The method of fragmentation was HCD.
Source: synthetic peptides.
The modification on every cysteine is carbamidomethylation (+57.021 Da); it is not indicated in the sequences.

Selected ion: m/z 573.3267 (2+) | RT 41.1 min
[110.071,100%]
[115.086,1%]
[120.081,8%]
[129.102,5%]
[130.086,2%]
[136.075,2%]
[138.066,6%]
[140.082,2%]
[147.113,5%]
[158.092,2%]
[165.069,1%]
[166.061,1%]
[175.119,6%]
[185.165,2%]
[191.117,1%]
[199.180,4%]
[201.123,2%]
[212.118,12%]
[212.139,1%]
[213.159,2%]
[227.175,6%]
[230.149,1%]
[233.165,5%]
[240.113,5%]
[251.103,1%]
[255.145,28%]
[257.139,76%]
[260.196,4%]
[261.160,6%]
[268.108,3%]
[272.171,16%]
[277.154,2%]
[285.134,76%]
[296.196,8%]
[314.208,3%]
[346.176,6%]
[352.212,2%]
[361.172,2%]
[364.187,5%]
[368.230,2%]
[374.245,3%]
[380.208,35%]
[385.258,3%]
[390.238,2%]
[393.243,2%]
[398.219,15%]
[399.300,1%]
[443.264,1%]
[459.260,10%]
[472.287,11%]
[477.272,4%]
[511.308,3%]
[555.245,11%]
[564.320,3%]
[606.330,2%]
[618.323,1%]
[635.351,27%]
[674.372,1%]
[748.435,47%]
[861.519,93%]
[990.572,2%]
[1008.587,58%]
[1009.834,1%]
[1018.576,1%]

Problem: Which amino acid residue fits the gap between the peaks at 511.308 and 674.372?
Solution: The gap amounts to 163.064; the matching residue is tyrosine (Y) at residue mass 163.063.

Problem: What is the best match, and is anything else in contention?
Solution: HFIIYSIPR, 0.99

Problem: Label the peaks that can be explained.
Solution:
y1	175.119
y2	272.171
y3	385.258
y4	472.287
y5	635.351
y6	748.435
y7	861.519
y8	1008.587
b2	285.134
b3	398.219
b4	511.308
b5	674.372
y1-NH3	158.092
y2-NH3	255.145
y3-NH3	368.230
y5-NH3	618.323
y8-H2O	990.572
b3-H2O	380.208
a2	257.139
parent-H2O^2	564.320
int(II-CO)	199.180
int(SI)	201.123
int(II)	227.175
int(FI-CO)	233.165
int(YS)	251.103
int(FI)	261.160
int(IY)	277.154
int(IYS-H2O)	346.176
int(IYS)	364.187
int(FII)	374.245
int(IIY)	390.238
int(IIYS)	477.272
Imm-H	110.071
Imm-F	120.081
Imm-Y	136.075

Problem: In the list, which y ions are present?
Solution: y1, y2, y3, y4, y5, y6, y7 and y8.

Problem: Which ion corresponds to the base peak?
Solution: What appears at m/z 110.071 is Imm-H, namely the immonium ion of histidine.